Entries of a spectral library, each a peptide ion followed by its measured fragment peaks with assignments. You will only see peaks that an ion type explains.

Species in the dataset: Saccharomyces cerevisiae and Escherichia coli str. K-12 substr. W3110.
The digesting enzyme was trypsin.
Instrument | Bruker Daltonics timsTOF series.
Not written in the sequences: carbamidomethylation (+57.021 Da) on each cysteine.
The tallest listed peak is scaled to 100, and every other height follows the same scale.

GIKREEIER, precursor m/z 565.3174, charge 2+
417.243:1.1 = y3
546.286:1.5 = y4
675.330:3.9 = y5
685.397:1.2 = a6
713.394:4.0 = b6
798.486:2.5 = a7
814.405:4.3 = y6-NH3
826.479:1.6 = b7
927.523:1.9 = a8
942.499:5.6 = y7-NH3
955.518:4.4 = b8
1129.632:100.0 = parent
Match confidence: firm